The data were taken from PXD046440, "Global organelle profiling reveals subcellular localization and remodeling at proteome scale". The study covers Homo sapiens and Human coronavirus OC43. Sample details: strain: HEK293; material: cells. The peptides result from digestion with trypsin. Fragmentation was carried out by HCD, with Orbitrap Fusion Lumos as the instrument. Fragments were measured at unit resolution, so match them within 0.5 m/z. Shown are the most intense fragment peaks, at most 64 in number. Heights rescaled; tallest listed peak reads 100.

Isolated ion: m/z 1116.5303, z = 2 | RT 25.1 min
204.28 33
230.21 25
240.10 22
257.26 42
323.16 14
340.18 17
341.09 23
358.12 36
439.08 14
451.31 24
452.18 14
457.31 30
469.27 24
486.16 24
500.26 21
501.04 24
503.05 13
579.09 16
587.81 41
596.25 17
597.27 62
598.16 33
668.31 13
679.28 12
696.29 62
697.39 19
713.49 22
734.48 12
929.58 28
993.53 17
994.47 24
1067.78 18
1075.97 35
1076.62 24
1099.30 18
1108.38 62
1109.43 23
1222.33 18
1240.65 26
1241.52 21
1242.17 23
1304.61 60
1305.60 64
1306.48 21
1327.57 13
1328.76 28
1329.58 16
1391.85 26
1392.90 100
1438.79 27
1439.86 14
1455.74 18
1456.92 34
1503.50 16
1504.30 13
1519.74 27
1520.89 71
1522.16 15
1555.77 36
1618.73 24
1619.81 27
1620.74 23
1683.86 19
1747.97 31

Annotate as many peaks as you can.
500.26 y4, 734.48 y6 +M[+15.9949]S, 993.53 y9 +SAT, 1108.38 y10 +D, 1304.61 y12 +PV, 1391.85 y13 +S, 1519.74 y14 +Q, 1618.73 y15 +V, 257.26 b2 +QQ, 358.12 b3 +T, 486.16 b4 +Q, 713.49 b6 +QV, 240.10 b2-NH3, 340.18 b3-H2O, 341.09 b3-NH3, 469.27 b4-NH3, 596.25 b5-H2O, 597.27 b5-NH3, 696.29 y13²⁺ or b6-NH3, 1109.43 y10 M+1, 1619.81 y15 M+1

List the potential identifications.
#1 QQTQQVQSPVDSATM[+15.9949]SPVER	0.99